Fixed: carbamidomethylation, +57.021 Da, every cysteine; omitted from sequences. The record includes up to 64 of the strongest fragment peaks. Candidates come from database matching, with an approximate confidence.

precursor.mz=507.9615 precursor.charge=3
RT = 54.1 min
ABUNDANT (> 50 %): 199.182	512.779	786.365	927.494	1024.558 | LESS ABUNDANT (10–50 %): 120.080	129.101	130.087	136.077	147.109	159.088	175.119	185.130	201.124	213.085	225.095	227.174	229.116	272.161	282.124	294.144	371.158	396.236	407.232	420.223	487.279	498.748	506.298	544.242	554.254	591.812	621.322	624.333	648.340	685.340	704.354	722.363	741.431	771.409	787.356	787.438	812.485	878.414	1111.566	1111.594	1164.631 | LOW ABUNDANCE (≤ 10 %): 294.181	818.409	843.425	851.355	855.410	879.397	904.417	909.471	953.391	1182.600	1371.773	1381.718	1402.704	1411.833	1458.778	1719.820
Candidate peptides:
* LLLASPDAGYKVFK, very strong
Chemical formula: C73H116N16O19
Theoretical neutral mass: 1520.8603 Da
Matched intensity: 52%
Bonds covered: 7 of 13
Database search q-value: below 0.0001
Stretches of unproven order: D7-A8, G9-V12, F13-K14
Fragment ions:
imm(F) 120.080
y1-H2O 129.101
y1-NH3 130.087
imm(Y) 136.077
int. LA 185.130
a2 199.182
b2 227.174
int. LAS 272.161
y2 294.181
int. ASPD 371.158
int. AGYK 420.223
y9++ 512.779
y11++ 591.812
y6 741.431
y8-H2O 909.471
y8 927.494
y9 1024.558
y10 1111.566
b11-H2O 1111.594
y11 1182.600

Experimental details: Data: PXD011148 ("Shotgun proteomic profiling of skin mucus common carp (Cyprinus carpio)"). The material is from Cyprinus carpio. Experimental condition: material: skin mucus; treatment: non-exposed control; group: non-exposed control. For digestion, trypsin was used. Instrument: TripleTOF 5600.